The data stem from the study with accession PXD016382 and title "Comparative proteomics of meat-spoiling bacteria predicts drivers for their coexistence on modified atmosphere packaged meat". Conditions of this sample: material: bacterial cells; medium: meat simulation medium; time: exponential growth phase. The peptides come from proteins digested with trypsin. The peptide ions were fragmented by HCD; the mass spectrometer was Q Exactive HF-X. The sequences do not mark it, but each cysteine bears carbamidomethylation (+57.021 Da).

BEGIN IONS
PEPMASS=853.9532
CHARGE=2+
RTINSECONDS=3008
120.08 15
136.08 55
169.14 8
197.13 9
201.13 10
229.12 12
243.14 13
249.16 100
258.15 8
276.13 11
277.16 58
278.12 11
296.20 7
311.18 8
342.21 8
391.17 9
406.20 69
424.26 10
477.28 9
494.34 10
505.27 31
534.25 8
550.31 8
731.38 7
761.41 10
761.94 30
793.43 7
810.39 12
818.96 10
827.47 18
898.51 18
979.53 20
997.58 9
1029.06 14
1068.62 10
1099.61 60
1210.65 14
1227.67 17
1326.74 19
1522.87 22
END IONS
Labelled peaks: 827.47 [y8]; 898.51 [y9 +A]; 997.58 [y10 +V]; 1068.62 [y11 +A]; 391.17 [b3 +FQD]; 258.15 [y2-17]; 120.08 [immonium F]
Peptide candidates:
- FQDTFAVAPAEAAIQK, probability 0.90
Intensity explained: 11% | Bond coverage: 5 of 15 | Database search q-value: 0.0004 | From protein: GntR family transcriptional regulator (RAK27_10255, A0AAW9JUU5) | Taxon: Carnobacterium maltaromaticum | Order not shown by the fragments: F1-D3, T4-F5, P9-K16
Likely also present: YIEVVGTYNPVVQPAAVKVEEEK [z=3] - 277.16 [b2]; 406.20 [b3]; 505.27 [b4]; 534.25 [y4]; 761.41 [y6]; 1099.61 [y10]; 1227.67 [y11]; 1326.74 [y12]; 1522.87 [y14]